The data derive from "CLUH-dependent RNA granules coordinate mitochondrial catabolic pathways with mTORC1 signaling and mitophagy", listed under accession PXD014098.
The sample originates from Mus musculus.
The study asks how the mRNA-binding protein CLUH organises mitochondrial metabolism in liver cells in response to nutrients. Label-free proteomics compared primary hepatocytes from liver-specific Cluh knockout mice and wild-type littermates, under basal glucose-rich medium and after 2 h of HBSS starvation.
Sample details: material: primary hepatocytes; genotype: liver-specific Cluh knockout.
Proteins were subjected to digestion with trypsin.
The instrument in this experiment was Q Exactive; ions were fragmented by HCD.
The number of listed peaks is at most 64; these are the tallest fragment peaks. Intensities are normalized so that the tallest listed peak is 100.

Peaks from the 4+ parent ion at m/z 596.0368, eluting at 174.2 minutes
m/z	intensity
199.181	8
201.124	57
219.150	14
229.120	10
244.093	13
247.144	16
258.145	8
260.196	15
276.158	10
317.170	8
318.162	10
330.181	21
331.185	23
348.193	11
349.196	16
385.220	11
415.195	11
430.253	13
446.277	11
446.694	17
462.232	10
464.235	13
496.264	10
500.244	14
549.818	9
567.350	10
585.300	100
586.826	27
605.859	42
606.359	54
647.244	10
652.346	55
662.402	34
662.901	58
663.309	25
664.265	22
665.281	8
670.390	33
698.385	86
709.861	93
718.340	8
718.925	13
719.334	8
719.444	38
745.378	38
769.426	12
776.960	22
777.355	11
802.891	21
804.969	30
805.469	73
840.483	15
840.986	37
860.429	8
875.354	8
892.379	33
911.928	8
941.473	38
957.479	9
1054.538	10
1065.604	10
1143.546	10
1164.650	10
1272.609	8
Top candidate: DIRDYNDADMARLLEQWEK 0.99
PTMs: none
Monoisotopic mass: 2380.1118 Da
Species: Mus musculus
Neutral mass: 2380.118 Da
Residues the ladder does not order: D1-I2, A11-L14, E15-Q16, E18-K19
Peaks accounted for: {"a2": 201.124, "b2": 229.120, "y2-H2O": 258.145, "y2": 276.158, "b3": 385.220, "b7²⁺": 446.694, "y3": 462.232, "b4": 500.244, "y9²⁺": 586.826, "y10²⁺": 652.346, "b5": 663.309, "y11²⁺": 709.861, "y17³⁺": 718.340, "y5": 719.334, "y12²⁺": 745.378, "b6": 777.355, "y13²⁺": 802.891, "b7-NH3": 875.354, "b7": 892.379}
Further peaks fit a co-eluting peptide: REELGLAGDLILRPNNGIWIK, 4+, precursor 595.09. Ions: y2 260.196, b3 415.195, y3 446.277, b5 585.300, b6 698.385, b7 769.426, b9 941.473